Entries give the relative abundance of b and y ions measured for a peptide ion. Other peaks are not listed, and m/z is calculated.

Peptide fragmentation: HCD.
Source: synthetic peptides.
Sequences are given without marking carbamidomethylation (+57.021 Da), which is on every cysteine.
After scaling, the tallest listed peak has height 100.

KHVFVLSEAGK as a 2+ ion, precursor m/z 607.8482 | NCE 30
147.113(11) (y1);
204.134(11) (y2);
266.161(18) (b2);
275.171(14) (y3);
365.230(14) (b3);
404.214(3) (y4);
491.246(11) (y5);
512.298(3) (b4);
534.795(3) (b10 2+);
543.801(100) (y10 2+);
604.330(13) (y6);
611.366(4) (b5);
703.398(10) (y7);
724.450(5) (b6);
850.467(52) (y8);
940.525(6) (b8);
949.535(53) (y9);
1011.562(5) (b9);
1068.584(3) (b10);
1086.594(14) (y10)

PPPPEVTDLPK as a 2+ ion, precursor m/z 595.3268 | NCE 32
147.113(6) (y1);
195.113(18) (b2);
244.166(47) (y2);
357.250(18) (y3);
449.748(22) (y8 2+);
498.274(100) (y9 2+);
518.261(2) (b5);
546.800(87) (y10 2+);
573.324(3) (y5);
617.329(3) (b6);
672.393(5) (y6);
801.435(4) (y7);
833.404(23) (b8);
898.488(28) (y8);
946.488(15) (b9);
995.541(56) (y9)

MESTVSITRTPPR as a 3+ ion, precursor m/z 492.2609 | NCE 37
175.119(26) (y1);
261.090(14) (b2);
272.172(4) (y2);
348.122(2) (b3);
364.214(1) (y6 2+);
369.224(16) (y3);
420.756(3) (y7 2+);
464.272(19) (y8 2+);
470.272(10) (y4);
513.806(13) (y9 2+);
564.330(17) (y10 2+);
607.846(100) (y11 2+);
672.367(49) (y12 2+);
727.421(2) (y6)

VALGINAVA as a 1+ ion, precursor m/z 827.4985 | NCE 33
171.113(26) (b2);
189.123(8) (y2);
284.197(22) (b3);
341.218(100) (b4);
454.302(18) (b5);
568.345(30) (b6);
639.382(61) (b7);
657.393(3) (y7);
738.451(5) (b8)

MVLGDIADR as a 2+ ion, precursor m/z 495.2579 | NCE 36
175.119(31) (y1);
231.116(29) (b2);
290.146(3) (y2);
361.183(8) (y3);
474.267(45) (y4);
589.294(12) (y5);
646.315(61) (y6);
759.400(100) (y7);
858.468(13) (y8)

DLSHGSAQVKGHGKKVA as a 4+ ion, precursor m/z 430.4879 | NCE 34
159.113(8) (y3 2+);
168.116(1) (y5 3+);
189.123(23) (y2);
227.108(1) (b4 2+);
229.118(30) (b2);
251.671(12) (y5 2+);
308.531(6) (y9 3+);
316.150(4) (b3);
317.218(20) (y3);
320.200(10) (y6 2+);
334.654(2) (b7 2+);
348.711(20) (y7 2+);
351.217(3) (y10 3+);
374.896(5) (y11 3+);
398.683(2) (b8 2+);
403.907(4) (y12 3+);
412.759(39) (y8 2+);
422.914(18) (y13 3+);
445.313(4) (y4);
453.209(4) (b4);
462.293(41) (y9 2+);
468.600(73) (y14 3+);
497.611(100) (y15 3+);
502.335(16) (y5);
510.231(6) (b5);
510.943(4) (b15 3+);
526.322(13) (y10 2+);
535.306(18) (y16 3+);
561.841(9) (y11 2+);
597.263(11) (b6);
605.357(6) (y12 2+);
633.867(44) (y13 2+);
639.394(5) (y6);
668.300(12) (b7);
696.415(21) (y7);
701.863(4) (b14 2+);
702.397(3) (y14 2+);
796.358(5) (b8);
824.510(6) (y8);
923.578(2) (y9)

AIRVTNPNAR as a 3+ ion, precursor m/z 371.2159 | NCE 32
171.118(2) (b3 2+);
175.119(54) (y1);
185.128(10) (b2);
229.130(43) (y4 2+);
246.156(33) (y2);
271.176(3) (b5 2+);
341.230(25) (b3);
360.199(60) (y3);
440.298(10) (b4);
457.252(100) (y4);
464.260(12) (y8 2+);
520.802(4) (y9 2+);
541.346(20) (b5);
571.295(4) (y5);
655.389(42) (b6)

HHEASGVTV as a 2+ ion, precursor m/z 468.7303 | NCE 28
110.071(6) (imm(H));
118.086(33) (y1);
219.134(100) (y2);
275.125(17) (b2);
310.133(21) (b6 2+);
359.667(15) (b7 2+);
410.191(47) (b8 2+);
619.258(52) (b6);
718.327(100) (b7);
819.374(13) (b8)

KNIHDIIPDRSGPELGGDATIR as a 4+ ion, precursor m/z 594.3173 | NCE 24
175.119(1) (y1);
288.203(1) (y2);
304.661(8) (b5 2+);
345.182(3) (y7 2+);
361.203(20) (b6 2+);
389.251(4) (y3);
401.725(3) (y8 2+);
417.745(36) (b7 2+);
460.288(7) (y4);
493.288(2) (b4);
514.262(12) (y15 3+);
524.943(5) (b14 3+);
551.957(2) (y16 3+);
562.637(2) (b15 3+);
575.315(4) (y5);
581.644(4) (b16 3+);
608.315(6) (b5);
632.336(7) (y6);
638.994(2) (b18 3+);
664.849(2) (y13 2+);
673.862(1) (b12 2+);
689.358(19) (y7);
721.399(15) (b6);
722.389(6) (b13 2+);
749.389(2) (y21 3+);
770.889(100) (y15 2+);
786.910(24) (b14 2+);
802.442(2) (y8);
827.431(10) (y16 2+);
834.483(6) (b7);
843.452(6) (b15 2+);
871.963(3) (b16 2+);
883.973(2) (y17 2+)

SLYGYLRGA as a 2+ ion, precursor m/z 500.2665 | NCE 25
201.123(32) (b2);
290.166(1) (y5 2+);
303.178(3) (y3);
364.187(5) (b3);
400.208(39) (y7 2+);
416.262(10) (y4);
421.208(2) (b4);
456.751(2) (y8 2+);
579.325(12) (y5);
636.346(60) (y6);
799.410(100) (y7)

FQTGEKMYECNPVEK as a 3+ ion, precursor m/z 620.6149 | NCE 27
147.113(13) (y1);
276.134(25) (b2);
276.155(6) (y2);
377.182(2) (b3);
472.277(8) (y4);
519.732(2) (y8 2+);
586.320(5) (y5);
649.299(7) (y10 2+);
694.784(1) (b11 2+);
713.821(3) (y11 2+);
742.331(17) (y12 2+);
746.350(9) (y6);
792.855(100) (y13 2+);
822.381(3) (b7);
856.885(8) (y14 2+);
875.393(9) (y7);
985.445(1) (b8);
1038.456(12) (y8);
1169.497(6) (y9)